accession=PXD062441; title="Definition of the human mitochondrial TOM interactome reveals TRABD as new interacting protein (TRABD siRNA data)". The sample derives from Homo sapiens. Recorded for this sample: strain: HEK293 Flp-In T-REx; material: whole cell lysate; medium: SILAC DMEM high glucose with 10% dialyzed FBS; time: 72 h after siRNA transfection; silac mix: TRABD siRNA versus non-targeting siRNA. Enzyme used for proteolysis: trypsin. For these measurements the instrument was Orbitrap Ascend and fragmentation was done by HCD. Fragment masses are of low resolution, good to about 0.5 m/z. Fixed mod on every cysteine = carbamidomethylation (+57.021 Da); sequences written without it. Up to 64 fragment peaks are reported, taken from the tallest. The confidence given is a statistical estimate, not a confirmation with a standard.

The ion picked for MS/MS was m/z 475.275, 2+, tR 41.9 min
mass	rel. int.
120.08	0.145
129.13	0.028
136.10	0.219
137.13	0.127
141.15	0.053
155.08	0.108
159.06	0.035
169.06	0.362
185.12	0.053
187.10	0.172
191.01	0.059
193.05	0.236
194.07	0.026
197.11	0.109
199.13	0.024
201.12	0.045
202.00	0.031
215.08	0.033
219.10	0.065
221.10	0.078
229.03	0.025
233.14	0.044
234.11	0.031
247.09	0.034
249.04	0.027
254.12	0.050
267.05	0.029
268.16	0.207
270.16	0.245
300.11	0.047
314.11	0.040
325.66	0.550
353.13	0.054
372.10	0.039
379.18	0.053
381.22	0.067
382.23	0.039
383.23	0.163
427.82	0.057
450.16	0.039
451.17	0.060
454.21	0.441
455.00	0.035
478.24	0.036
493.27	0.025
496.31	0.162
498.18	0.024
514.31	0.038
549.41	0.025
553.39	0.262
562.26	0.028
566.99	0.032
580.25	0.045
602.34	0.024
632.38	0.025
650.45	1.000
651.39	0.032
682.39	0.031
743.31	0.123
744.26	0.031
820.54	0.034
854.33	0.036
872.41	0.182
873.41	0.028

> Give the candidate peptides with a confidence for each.
EGLPVALDK[Label:13C(6)15N(2)] (99%)

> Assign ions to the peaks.
155.08: y1 | 159.06: a2 | 169.06: b2-18 | 187.10: b2 | 268.16: y5-18^2+ | 270.16: y2 | 300.11: b3 | 325.66: y6^2+ | 379.18: b4-18 | 383.23: y3 | 454.21: y4 | 478.24: b5-18 | 496.31: b5 | 549.41: b6-18 | 553.39: y5 | 632.38: y6-18 | 650.45: y6 | 651.39: y6 13C | 820.54: y8

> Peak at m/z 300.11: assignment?
The ion b3 gives the peak at m/z 300.11; it corresponds to the first 3 residues (EGL), charge 1+.

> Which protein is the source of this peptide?
RNA transcription, translation and transport factor protein (RTRAF, Q9Y224), residues 177 to 185.

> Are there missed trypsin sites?
Missed cleavages: none.